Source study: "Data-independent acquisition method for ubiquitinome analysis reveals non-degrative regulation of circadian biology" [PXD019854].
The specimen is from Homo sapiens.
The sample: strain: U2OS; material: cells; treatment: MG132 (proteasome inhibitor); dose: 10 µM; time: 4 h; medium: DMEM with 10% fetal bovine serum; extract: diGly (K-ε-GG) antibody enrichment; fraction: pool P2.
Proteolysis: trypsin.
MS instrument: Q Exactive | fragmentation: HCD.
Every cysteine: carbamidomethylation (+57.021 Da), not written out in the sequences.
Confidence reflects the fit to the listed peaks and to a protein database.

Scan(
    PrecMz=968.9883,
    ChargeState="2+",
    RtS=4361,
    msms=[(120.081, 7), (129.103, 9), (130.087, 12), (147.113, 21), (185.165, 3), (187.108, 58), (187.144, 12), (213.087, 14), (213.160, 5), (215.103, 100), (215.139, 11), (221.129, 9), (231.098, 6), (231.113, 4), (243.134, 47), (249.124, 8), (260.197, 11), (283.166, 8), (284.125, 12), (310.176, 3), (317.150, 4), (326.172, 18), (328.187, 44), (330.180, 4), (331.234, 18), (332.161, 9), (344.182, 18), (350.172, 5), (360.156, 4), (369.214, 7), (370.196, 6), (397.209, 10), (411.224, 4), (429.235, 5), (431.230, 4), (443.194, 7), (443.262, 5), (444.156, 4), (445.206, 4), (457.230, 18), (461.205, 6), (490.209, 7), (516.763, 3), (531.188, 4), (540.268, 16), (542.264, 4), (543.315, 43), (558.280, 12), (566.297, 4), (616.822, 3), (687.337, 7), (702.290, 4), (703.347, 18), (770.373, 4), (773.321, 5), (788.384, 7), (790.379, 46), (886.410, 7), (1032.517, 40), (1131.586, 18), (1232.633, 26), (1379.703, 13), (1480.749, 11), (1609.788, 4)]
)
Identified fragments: [(120.08, "imm. F"), (129.10, "y1-H2O+"), (130.09, "y1-NH3+"), (147.11, "y1+"), (185.17, "int. VL-CO"), (187.11, "a2+"), (213.09, "int. PD"), (213.16, "int. VL"), (215.10, "b2+"), (215.14, "int. LE-CO"), (221.13, "int. TF-CO"), (231.10, "int. ET"), (231.11, "int. TF-H2O"), (243.13, "int. LE"), (249.12, "int. TF"), (260.20, "y2+"), (284.13, "int. PDA"), (310.18, "b3-H2O+"), (326.17, "int. LET-H2O"), (328.19, "b3+"), (330.18, "int. K[GG]S"), (331.23, "y3+"), (332.16, "int. TFT-H2O"), (344.18, "int. LET"), (350.17, "int. TFT"), (397.21, "int. PDAI"), (429.24, "y4-NH3+"), (443.26, "int. TVK[GG]"), (444.16, "int. CPDA"), (457.23, "b4+"), (490.21, "int. K[GG]SC"), (516.76, "y8++"), (540.27, "b5-H2O+"), (543.32, "y5+"), (558.28, "b5+"), (566.30, "y9++"), (616.82, "y10++"), (687.34, "b6-H2O+"), (703.35, "y6+"), (788.38, "b7-H2O+"), (790.38, "y7+"), (1032.52, "y8+"), (1131.59, "y9+"), (1232.63, "y10+"), (1379.70, "y11+"), (1480.75, "y12+"), (1609.79, "y13+")]
Interpretation: DVLETFTVK[GG]SCPDAIK
Confidence: 99%
Formula: C84H137N21O29S; Calculated mass: 1935.9612 Da; Precursor error: +0.4 ppm; Backbone bonds with an ion: 13 of 15; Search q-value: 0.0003; From protein: CD9 antigen (CD9, P21926); Location: 171-186; Measured neutral mass: 1935.962 Da; Order not fixed by the main ion series: D1-V2, P12-D13